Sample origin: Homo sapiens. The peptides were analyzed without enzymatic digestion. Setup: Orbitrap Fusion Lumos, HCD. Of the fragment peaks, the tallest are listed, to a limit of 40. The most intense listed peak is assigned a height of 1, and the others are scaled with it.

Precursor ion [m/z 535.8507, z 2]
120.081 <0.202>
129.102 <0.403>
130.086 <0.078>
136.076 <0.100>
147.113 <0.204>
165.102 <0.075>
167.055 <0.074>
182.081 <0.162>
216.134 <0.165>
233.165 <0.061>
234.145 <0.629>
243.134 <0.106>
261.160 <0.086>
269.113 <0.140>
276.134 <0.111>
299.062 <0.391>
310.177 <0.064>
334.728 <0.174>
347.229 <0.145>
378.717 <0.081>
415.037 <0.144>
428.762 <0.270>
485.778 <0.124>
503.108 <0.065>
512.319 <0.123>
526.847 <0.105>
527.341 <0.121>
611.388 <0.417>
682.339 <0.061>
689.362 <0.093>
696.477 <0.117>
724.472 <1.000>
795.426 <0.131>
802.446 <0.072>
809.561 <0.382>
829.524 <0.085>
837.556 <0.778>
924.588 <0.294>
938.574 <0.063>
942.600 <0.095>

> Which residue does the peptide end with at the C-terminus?
Residue: lysine (K).

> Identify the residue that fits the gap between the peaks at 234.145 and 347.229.
Gap 113.084: leucine or isoleucine (L/I), residue mass 113.084.

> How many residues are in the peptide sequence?
A total of 9 residues.

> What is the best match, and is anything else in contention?
RLLEVLISK 0.99

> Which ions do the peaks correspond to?
147.113 y1, 234.145 y2, 347.229 y3, 512.319 b4, 611.388 b5, 724.472 b6, 837.556 b7, 924.588 b8, 129.102 y1-H2O, 130.086 y1-NH3, 216.134 y2-H2O, 696.477 a6, 809.561 a7, 526.847 parent-H2O^2, 527.341 parent-NH3^2, 243.134 int. LE

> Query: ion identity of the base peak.
Peak m/z 724.472 -> b6: the first 6 residues (RLLEVL), charge 1+.

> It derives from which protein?
Protein FAM13A (FAM13A, O94988), residues 1007 to 1015 (other genes whose proteins hold it: 2).